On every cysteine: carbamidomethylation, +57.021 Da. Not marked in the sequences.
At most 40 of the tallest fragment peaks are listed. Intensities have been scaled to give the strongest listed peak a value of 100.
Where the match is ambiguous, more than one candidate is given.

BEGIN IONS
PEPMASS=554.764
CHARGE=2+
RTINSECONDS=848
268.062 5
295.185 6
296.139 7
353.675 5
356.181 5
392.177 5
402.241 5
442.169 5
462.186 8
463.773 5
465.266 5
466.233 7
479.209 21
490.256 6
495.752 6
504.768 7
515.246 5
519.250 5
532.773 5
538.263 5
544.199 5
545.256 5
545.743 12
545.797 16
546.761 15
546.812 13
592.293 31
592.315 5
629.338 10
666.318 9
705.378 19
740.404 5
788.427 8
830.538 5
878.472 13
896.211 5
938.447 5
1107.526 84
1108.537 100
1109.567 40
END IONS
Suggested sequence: CDKLLSCGR (very high)
Mods: only the fixed ones
Elemental formula: C43H77N15O15S2
Calculated mass: 1107.5165 Da
Cleavages seen: 4 of 8
Stretches of unproven order: C1-K3, C7-R9
Marked peaks:
m/z 392.177: y3
m/z 466.233: y8-17^2+
m/z 479.209: y4
m/z 592.293: y5
m/z 705.378: y6

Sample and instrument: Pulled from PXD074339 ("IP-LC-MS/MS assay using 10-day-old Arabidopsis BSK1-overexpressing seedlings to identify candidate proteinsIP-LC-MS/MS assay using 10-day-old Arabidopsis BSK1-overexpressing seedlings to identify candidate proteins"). The sample was obtained from Arabidopsis thaliana. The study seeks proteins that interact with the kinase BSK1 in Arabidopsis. Seedling proteins extracted in sucrose/Tris buffer, anti-GFP magnetic bead immunoprecipitation, DTT reduction, iodoacetamide alkylation, trypsin digestion; Easy-nLC 1200 coupled to timsTOF Pro LC-MS/MS. Sample conditions: material: seedlings; time: 10 days; extract: anti-GFP immunoprecipitation. Peptides were produced with trypsin as the protease. How were the spectra acquired? On timsTOF Pro, using CID.